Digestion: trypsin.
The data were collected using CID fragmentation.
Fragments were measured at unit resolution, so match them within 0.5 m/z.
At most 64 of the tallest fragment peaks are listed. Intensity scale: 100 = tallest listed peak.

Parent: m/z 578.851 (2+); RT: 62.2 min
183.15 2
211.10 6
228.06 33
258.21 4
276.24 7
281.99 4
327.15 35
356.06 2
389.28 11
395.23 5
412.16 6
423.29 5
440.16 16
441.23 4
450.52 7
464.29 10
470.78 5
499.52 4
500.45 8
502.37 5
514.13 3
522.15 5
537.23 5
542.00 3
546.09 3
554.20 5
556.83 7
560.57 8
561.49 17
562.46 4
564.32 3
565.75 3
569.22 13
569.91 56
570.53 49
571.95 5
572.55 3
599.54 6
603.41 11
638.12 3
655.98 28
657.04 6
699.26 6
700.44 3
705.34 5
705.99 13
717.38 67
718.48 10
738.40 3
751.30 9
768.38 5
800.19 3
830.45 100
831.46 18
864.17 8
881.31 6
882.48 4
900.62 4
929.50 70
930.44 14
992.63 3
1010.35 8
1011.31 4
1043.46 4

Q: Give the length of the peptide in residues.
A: Number of residues: 10.

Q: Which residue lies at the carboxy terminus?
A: It is lysine (K).

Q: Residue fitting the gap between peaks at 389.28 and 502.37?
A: The residue mass of leucine or isoleucine (L/I) is 113.08, which matches the gap of 113.09.

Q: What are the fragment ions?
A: 276.24 is y2 +EK; 389.28 is y3 +L; 502.37 is y4 +L; 603.41 is y5 +T; 717.38 is y6 +N; 830.45 is y7 +I; 929.50 is y8 +V; 1043.46 is y9 +N; 228.06 is b2 +LN; 327.15 is b3 +V; 440.16 is b4 +I; 554.20 is b5 +N; 768.38 is b7 +TL; 1010.35 is b9 +LE; 211.10 is b2-NH3; 423.29 is b4-NH3; 537.23 is b5-NH3; 751.30 is b7-NH3; 992.63 is b9-H2O; 412.16 is a4; 569.91 is precursor-H2O++; 441.23 is b4 iso1; 718.48 is y6 iso1; 831.46 is y7 iso1; 930.44 is y8 iso1; 1011.31 is b9 iso1

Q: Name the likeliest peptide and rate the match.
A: LNVINTLLEK (confidence 0.99)

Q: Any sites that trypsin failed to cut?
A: There are none.

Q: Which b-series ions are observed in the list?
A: b2, b3, b4, b5, b7 and b9.